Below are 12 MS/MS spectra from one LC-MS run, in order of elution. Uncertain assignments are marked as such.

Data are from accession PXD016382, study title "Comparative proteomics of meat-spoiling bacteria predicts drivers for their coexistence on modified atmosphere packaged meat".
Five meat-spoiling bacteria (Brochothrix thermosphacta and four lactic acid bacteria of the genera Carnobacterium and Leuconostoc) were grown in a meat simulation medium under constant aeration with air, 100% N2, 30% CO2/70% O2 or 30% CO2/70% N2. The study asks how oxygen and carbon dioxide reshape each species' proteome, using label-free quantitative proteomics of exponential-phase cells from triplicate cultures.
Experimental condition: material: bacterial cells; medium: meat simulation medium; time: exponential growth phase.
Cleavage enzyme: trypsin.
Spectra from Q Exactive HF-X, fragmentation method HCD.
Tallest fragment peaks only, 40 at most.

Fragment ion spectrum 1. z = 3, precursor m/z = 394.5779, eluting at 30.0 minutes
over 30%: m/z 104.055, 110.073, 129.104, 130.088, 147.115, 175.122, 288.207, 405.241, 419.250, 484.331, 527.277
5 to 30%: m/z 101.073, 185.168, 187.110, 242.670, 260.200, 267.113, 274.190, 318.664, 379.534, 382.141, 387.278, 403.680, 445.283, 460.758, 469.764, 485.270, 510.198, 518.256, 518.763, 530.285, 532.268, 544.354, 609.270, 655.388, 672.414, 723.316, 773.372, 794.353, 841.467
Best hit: IVKENNPIVR
Certainty: very high, 99%
Identified fragments:
m/z 175.122: y(1)
m/z 185.168: a(2)
m/z 242.670: y(4)^2
m/z 274.190: y(2)
m/z 387.278: y(3)
m/z 484.331: y(4)
m/z 841.467: y(7)

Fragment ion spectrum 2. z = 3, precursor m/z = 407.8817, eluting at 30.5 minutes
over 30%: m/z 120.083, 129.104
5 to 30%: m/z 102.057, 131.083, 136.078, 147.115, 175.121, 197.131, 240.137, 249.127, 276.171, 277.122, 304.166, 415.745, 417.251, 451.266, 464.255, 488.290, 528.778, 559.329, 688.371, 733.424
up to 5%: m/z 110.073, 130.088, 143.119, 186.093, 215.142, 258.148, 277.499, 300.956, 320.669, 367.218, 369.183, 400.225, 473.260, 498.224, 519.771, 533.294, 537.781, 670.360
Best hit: FEEKEAALER
Certainty: very high, 99%
Identified fragments:
m/z 102.057: imm. E
m/z 120.083: imm. F
m/z 175.121: y(1)
m/z 240.137: int EK-18
m/z 249.127: a(2)
m/z 258.148: int EK
m/z 277.122: b(2)
m/z 304.166: y(2)
m/z 400.225: y(3)-17
m/z 417.251: y(3)
m/z 464.255: y(8)-18^2
m/z 473.260: y(8)^2
m/z 488.290: y(4)
m/z 528.778: y(9)-18^2
m/z 537.781: y(9)^2
m/z 559.329: y(5)
m/z 670.360: y(6)-18
m/z 688.371: y(6)

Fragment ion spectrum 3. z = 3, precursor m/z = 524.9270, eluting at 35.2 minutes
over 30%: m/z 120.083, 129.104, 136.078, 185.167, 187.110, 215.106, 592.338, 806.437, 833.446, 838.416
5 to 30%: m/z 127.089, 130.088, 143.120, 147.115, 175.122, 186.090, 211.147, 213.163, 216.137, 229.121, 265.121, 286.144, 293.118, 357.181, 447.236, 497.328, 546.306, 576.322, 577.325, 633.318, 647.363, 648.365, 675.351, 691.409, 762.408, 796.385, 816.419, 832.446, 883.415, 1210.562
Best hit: FSKPETSYDELEK
Certainty: high, 90%
Identified fragments:
m/z 120.083: imm. F
m/z 129.104: y(1)-18
m/z 130.088: y(1)-17
m/z 136.078: imm. Y
m/z 147.115: y(1)
m/z 633.318: y(5)
m/z 796.385: y(6)
m/z 883.415: y(7)
m/z 1210.562: y(10)
Likely also present: LVYEVGTNR (2+), giving y(1) 175.122, b(2) 213.163, y(4) 447.236, y(5) 546.306, y(6) 675.351, y(7) 838.416

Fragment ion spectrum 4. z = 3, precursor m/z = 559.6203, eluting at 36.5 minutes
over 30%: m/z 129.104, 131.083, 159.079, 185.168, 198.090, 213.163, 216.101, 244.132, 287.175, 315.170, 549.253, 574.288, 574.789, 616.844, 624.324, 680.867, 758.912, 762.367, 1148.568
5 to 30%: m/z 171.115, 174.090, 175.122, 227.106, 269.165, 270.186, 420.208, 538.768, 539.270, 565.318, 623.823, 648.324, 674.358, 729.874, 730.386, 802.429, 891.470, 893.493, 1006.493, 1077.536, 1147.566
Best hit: NSQDPELAEKYNLR
Certainty: high, 90%
Identified fragments:
m/z 174.090: a(2)
m/z 175.122: y(1)
m/z 565.318: y(4)
m/z 616.844: y(10)^2
m/z 674.358: y(11)^2
m/z 729.874: y(12)-17^2
m/z 893.493: y(7)
Likely also present: ASGVIVAADKNVEMNR (3+), giving b(2) 159.079, b(3) 216.101, b(4) 315.170, y(3) 420.208, y(4) 549.253, y(5) 648.324, y(6) 762.367, y(10) 1147.566

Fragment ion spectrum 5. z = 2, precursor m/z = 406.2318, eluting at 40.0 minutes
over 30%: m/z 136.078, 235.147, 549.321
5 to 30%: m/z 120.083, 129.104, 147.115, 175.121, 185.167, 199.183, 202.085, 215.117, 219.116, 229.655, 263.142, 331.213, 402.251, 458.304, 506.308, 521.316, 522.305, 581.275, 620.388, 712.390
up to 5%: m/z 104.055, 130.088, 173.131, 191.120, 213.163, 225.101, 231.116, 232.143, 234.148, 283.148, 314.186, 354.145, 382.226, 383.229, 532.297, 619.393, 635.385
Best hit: VYFAVGR
Certainty: very high, 99%
Identified fragments:
m/z 120.083: imm. F
m/z 136.078: imm. Y
m/z 175.121: y(1)
m/z 191.120: int FA-28
m/z 215.117: y(2)-17
m/z 219.116: int FA
m/z 232.143: y(2)
m/z 235.147: a(2)
m/z 263.142: b(2)
m/z 314.186: y(3)-17
m/z 331.213: y(3)
m/z 402.251: y(4)
m/z 532.297: y(5)-17
m/z 549.321: y(5)
m/z 712.390: y(6)

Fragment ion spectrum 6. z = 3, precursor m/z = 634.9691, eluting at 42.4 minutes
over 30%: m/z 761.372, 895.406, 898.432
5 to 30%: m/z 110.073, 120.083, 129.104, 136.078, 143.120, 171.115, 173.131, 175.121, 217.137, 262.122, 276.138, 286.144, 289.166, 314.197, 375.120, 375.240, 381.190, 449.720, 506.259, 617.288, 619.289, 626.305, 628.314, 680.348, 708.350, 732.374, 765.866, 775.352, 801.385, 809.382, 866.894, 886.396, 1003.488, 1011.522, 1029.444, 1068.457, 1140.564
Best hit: IGDSDFQEIHPC[Carbamidomethyl]ESLR
Certainty: very high, 99%
Identified fragments:
m/z 110.073: imm. H
m/z 120.083: imm. F
m/z 143.120: a(2)
m/z 171.115: b(2)
m/z 175.121: y(1)
m/z 276.138: int FQ
m/z 286.144: b(3)
m/z 375.120: int GDSD
m/z 375.240: y(3)
m/z 381.190: y(6)^2
m/z 449.720: y(7)^2
m/z 506.259: y(8)^2
m/z 626.305: y(10)-17^2
m/z 708.350: y(11)^2
m/z 761.372: y(6)
m/z 765.866: y(12)^2
m/z 809.382: y(13)^2
m/z 866.894: y(14)^2
m/z 886.396: y(15)-18^2
m/z 895.406: y(15)^2
m/z 898.432: y(7)
m/z 1011.522: y(8)
m/z 1140.564: y(9)

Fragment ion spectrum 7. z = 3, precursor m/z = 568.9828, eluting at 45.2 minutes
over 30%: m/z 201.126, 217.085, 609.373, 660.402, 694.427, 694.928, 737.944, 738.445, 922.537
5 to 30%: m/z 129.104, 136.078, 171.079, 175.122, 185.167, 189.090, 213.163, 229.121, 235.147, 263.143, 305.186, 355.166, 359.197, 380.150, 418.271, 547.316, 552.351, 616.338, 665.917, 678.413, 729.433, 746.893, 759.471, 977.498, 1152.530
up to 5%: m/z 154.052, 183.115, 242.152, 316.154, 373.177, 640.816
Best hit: VILVKPQTFMNDSGR
Certainty: high, 90%
Identified fragments:
m/z 175.122: y(1)
m/z 185.167: a(2)
m/z 213.163: b(2)
m/z 640.816: y(11)^2
m/z 746.893: y(13)^2
m/z 1152.530: y(10)
Likely also present: SEYVLEITGK (2+), giving b(2) 217.085, y(3) 305.186, b(3) 380.150, y(4) 418.271, y(5) 547.316, y(6) 660.402, y(7) 759.471, y(8) 922.537

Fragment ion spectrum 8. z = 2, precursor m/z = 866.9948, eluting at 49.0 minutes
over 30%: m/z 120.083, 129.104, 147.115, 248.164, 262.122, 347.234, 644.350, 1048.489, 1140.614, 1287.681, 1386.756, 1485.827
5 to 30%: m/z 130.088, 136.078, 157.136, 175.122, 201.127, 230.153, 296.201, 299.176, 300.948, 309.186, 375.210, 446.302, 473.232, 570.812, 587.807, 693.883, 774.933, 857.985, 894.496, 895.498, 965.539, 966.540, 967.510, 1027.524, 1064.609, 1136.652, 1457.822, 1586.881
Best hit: AINAGISRDELFVVTK
Certainty: very high, 99%
Identified fragments:
m/z 120.083: imm. F
m/z 129.104: y(1)-18
m/z 130.088: y(1)-17
m/z 147.115: y(1)
m/z 157.136: a(2)
m/z 201.127: int IS
m/z 230.153: y(2)-18
m/z 248.164: y(2)
m/z 299.176: b(3)
m/z 347.234: y(3)
m/z 446.302: y(4)
m/z 570.812: b(11)^2
m/z 644.350: b(12)^2
m/z 693.883: b(13)^2
m/z 774.933: y(14)^2
m/z 857.985: precursor-18^2
m/z 1027.524: b(10)
m/z 1140.614: b(11)
m/z 1287.681: b(12)
m/z 1386.756: b(13)
m/z 1457.822: a(14)
m/z 1485.827: b(14)
m/z 1586.881: b(15)

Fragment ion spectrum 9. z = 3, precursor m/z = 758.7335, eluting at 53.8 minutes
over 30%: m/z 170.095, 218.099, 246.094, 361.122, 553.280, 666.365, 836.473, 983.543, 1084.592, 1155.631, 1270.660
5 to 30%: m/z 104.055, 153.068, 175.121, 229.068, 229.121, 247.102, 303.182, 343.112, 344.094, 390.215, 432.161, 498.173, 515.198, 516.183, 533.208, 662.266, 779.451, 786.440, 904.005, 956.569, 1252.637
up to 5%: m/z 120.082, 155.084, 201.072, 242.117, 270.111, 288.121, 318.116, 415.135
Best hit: IDVNNFENMQIGLASPDKIR
Certainty: low, 60%
Identified fragments:
m/z 104.055: imm. M
m/z 120.082: imm. F
m/z 175.121: y(1)
m/z 229.121: b(2)
m/z 786.440: y(7)
m/z 956.569: y(9)

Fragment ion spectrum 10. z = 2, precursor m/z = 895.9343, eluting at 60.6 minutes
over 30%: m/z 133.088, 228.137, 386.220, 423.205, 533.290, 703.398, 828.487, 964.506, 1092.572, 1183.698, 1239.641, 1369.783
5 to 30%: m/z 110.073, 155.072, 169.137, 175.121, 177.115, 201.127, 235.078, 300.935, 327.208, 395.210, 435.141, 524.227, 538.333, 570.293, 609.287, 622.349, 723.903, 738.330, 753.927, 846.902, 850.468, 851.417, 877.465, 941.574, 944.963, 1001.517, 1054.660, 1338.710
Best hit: SM[Oxidation]SMVFQNFGLFPNR
Certainty: moderate, 75%
Other possibilities: SMSM[Oxidation]VFQNFGLFPNR (very low, 20%)
Identified fragments under the best match:
m/z 175.121: y(1)
m/z 235.078: b(2)
m/z 386.220: y(3)
m/z 435.141: b(4)-18
m/z 533.290: y(4)
m/z 703.398: y(6)
m/z 850.468: y(7)
m/z 964.506: y(8)
m/z 1092.572: y(9)
m/z 1239.641: y(10)
m/z 1338.710: y(11)

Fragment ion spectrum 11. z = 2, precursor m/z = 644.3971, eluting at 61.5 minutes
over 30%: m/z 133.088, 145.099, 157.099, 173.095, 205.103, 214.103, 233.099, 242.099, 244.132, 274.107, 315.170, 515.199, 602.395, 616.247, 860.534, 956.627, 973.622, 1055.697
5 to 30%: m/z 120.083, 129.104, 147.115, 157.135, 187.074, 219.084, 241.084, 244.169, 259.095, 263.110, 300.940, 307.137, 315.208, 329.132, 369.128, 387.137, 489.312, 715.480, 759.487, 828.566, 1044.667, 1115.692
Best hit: TMVGALLLGATLK
Certainty: very high, 99%
Identified fragments:
m/z 129.104: y(1)-18
m/z 147.115: y(1)
m/z 205.103: a(2)
m/z 233.099: b(2)
m/z 489.312: y(5)
m/z 602.395: y(6)
m/z 715.480: y(7)
m/z 828.566: y(8)
m/z 956.627: y(10)
m/z 1055.697: y(11)

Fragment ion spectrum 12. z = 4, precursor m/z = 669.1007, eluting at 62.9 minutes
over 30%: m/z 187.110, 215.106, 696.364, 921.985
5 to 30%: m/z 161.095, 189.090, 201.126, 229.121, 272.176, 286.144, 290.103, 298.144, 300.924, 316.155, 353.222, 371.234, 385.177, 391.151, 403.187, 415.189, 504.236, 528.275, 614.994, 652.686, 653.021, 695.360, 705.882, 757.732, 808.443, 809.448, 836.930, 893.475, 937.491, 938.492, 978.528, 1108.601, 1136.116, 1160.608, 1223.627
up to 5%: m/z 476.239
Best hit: DVTSSDILGIFDHLSQDETSLKPR
Certainty: high, 90%
Identified fragments:
m/z 161.095: int TS-28
m/z 187.110: a(2)
m/z 189.090: int TS
m/z 201.126: int VT
m/z 215.106: b(2)
m/z 272.176: y(2)
m/z 290.103: int SSD
m/z 298.144: b(3)-18
m/z 316.155: b(3)
m/z 385.177: b(4)-18
m/z 391.151: int TSSD
m/z 403.187: b(4)
m/z 614.994: y(16)^3
m/z 652.686: y(17)^3
m/z 653.021: y(17)^3 isotope
m/z 705.882: y(12)^2
m/z 757.732: y(20)^3
m/z 836.930: y(14)^2
m/z 893.475: y(15)^2
m/z 921.985: y(16)^2
m/z 978.528: y(17)^2
m/z 1160.608: y(10)
Likely also present: IDGLELPFFER (2+), giving b(2) 229.121, b(3) 286.144, b(5) 528.275, y(5) 695.360, y(6) 808.443, y(7) 937.491